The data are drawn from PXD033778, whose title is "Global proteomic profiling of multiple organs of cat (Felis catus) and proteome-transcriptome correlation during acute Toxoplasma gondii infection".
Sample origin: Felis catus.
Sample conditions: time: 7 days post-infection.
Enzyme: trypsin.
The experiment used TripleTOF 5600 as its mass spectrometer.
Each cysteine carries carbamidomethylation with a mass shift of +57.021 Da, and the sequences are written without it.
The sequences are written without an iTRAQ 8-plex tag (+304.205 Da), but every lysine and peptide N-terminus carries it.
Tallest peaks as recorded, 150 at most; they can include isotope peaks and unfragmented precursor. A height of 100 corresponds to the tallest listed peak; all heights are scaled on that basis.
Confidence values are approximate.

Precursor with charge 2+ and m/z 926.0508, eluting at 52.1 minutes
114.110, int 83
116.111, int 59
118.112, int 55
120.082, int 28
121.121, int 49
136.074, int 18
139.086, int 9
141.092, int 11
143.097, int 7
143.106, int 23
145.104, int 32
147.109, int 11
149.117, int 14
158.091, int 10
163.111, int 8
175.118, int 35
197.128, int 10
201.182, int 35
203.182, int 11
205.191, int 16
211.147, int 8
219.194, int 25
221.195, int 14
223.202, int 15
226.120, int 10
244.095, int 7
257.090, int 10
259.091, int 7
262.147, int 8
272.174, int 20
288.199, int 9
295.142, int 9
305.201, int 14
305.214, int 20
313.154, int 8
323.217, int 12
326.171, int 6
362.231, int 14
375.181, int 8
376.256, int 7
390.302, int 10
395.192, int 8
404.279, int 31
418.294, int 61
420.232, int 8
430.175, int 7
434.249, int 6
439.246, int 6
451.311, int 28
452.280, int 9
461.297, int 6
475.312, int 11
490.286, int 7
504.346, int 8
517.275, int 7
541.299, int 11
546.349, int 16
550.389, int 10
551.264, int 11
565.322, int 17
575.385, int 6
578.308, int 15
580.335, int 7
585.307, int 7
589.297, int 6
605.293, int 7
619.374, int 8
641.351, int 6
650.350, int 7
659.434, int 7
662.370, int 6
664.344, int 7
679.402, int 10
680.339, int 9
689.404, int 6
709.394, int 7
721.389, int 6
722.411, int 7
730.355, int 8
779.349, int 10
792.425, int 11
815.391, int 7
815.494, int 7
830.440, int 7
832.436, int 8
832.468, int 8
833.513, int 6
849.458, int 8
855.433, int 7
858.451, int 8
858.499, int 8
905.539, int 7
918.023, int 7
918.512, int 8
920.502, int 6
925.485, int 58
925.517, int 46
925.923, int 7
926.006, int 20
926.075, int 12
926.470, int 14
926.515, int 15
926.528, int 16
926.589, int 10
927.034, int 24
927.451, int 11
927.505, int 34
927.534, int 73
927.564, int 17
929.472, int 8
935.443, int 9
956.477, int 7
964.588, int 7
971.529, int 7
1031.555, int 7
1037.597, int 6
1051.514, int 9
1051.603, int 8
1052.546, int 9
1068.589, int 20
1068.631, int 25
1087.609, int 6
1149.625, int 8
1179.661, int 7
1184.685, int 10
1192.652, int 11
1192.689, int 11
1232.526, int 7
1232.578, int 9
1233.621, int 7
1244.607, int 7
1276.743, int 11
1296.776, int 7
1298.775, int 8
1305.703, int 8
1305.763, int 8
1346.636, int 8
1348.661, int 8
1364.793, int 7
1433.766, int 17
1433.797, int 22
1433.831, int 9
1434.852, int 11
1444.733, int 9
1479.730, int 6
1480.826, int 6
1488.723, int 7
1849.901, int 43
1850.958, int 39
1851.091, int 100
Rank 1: IQLSSLIAAFQVTR
Probability: 90%
PTMs: only the fixed ones | Chemical formula: C77[13C]7H143N22[15N]O23 | Monoisotopic mass: 1850.0932 Da | Error: -3.3 ppm | Share of listed intensity explained: 26% | Backbone bonds with an ion: 7 of 13 | Protein: AAA+ ATPase domain-containing protein (RFC5, A0ABI7Z653) | Location: 320-333 | Neutral mass: 1850.087 Da | Residues the ladder does not order: S4-I7, F10-T13
Peak labels:
114.110  tag reporter
116.111  tag reporter
118.112  tag reporter
121.121  tag reporter
158.091  y1-NH3
175.118  y1
390.302  a1
418.294  b1
546.349  b2
650.350  y5
659.434  b3
721.389  y6
792.425  y7
815.494  b5-H2O
1087.609  y10-H2O
1184.685  b9-NH3
1192.652  y11
1305.763  y12
1433.797  y13
1851.091  prec